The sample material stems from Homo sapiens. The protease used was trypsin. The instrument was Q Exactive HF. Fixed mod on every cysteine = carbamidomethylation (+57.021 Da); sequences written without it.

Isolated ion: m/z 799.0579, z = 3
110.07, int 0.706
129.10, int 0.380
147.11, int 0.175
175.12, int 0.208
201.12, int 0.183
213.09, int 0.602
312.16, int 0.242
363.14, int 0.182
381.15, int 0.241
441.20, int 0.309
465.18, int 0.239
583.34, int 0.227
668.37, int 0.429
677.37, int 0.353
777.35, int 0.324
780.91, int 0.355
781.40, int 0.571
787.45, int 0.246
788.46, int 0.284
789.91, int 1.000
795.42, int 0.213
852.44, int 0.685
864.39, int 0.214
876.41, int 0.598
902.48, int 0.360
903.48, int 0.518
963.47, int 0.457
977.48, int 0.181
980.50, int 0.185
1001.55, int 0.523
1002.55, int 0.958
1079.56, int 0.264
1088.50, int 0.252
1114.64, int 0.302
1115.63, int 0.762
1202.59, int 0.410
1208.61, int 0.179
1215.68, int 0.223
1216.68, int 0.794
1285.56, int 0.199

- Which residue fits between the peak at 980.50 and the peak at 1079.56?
  The observed gap, 99.06, agrees with the residue mass of valine (V), 99.07.

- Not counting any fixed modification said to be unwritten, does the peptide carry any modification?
  Yes, record oxidation on M4.

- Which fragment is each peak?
  147.11 y1 +K
583.34 y4 +WHL
795.42 y6 +PD
852.44 y7 +G
980.50 y8 +Q
1079.56 y9 +V
1208.61 y10 +E
777.35 b7
876.41 b8 +V
1088.50 b10 +PD
129.10 y1-H2O
963.47 y8-NH3
312.16 DVP internal
441.20 PDVE internal
110.07 H immonium

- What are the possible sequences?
  1) SAKM[Oxidation]DIDVPDVEVQGPDWHLK, probability 99%

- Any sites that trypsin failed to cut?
  Missed cleavage count: 1; located after K3.

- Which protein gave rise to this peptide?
  Neuroblast differentiation-associated protein AHNAK (AHNAK, Q09666), residues 856 to 876.